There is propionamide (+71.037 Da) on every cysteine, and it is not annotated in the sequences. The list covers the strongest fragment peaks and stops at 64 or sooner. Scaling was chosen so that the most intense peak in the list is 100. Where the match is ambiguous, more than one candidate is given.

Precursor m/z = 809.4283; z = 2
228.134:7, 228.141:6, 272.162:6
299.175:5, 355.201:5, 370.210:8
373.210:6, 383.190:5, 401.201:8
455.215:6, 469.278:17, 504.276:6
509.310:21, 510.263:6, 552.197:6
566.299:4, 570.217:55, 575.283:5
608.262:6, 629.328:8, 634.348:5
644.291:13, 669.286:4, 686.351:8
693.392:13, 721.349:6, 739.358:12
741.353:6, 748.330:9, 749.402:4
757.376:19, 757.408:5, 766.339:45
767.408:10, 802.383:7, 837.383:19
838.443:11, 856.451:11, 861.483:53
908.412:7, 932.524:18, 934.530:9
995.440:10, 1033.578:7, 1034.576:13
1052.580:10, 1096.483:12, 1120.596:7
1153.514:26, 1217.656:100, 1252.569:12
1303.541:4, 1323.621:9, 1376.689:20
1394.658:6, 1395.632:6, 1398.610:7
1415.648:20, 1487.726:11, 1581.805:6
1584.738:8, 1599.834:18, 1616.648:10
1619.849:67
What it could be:
  IGTEPSTAPAPSPPAPK (99%)
PTMs: none; Molecular formula: C72H116N18O24; Calculated mass: 1616.8410 Da; Bond coverage: 8 of 16; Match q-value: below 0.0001; From protein: CRACD-like protein (CRACDL, Q6NV74); Position in protein: 479-495; Species: Homo sapiens; Precursor neutral mass: 1616.842 Da; Stretches of unproven order: I1-T3, P9-A10, P11-S12, P13-K17
Peaks accounted for: 272.162 -> b3+, 373.210 -> a4+, 383.190 -> b4-H2O+, 401.201 -> b4+, 509.310 -> y5+, 693.392 -> y7+, 739.358 -> b8-H2O+, 757.376 -> b8+, 861.483 -> y9+, 932.524 -> y10+, 1033.578 -> y11+, 1120.596 -> y12+, 1217.656 -> y13+, 1487.726 -> y16-NH3+

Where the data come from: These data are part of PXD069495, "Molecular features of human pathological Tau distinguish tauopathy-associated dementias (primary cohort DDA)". The sample under study is from Homo sapiens. Conditions of this sample: material: cerebral cortex; clinical group: chronic traumatic encephalopathy; extract: sarkosyl-insoluble fraction. The digesting enzyme was trypsin. The data come from timsTOF Pro.